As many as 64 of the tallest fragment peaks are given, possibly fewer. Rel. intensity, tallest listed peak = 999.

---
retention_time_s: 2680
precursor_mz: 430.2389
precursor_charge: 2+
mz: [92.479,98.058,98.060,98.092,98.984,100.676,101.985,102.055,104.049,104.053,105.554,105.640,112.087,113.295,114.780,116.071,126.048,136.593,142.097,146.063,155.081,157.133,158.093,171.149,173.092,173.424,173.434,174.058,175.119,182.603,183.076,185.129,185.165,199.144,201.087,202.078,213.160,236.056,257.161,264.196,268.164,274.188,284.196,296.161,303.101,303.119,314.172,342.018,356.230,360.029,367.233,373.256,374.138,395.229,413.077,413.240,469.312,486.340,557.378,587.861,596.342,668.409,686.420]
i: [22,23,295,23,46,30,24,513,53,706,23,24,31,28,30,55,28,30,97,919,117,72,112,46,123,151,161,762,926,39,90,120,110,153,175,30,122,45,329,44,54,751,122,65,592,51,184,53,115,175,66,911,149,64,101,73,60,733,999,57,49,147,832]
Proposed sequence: (+42.01)-MEALVVR [almost certain, 99%]
Chemical formula: C37H66N10O11S
Explained intensity: 84%
Cleavages seen: 6 of 6
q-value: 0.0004
Measured neutral mass: 858.463 Da
Stretches of unproven order: none
Fragment annotation: 175.119 y1, 274.188 y2, 373.256 y3, 486.340 y4, 557.378 y5, 686.420 y6, 174.058 b1, 303.101 b2, 374.138 b3, 158.093 y1-NH3, 257.161 y2-NH3, 356.230 y3-NH3, 469.312 y4-NH3, 668.409 y6-H2O, 146.063 a1, 157.133 int. AL-CO, 171.149 int. VV-CO, 173.092 int. EA-CO, 183.076 int. EA-H2O, 185.129 int. AL, 185.165 int. LV-CO, 199.144 int. VV, 201.087 int. EA, 213.160 int. LV, 284.196 int. ALV, 296.161 int. EAL-H2O, 314.172 int. EAL, 413.240 int. EALV, 102.055 imm. E, 104.053 imm. M, 112.087 imm. R-NH3

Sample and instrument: For digestion, trypsin was used. Instrument used: Orbitrap Fusion. Fragmentation used: HCD.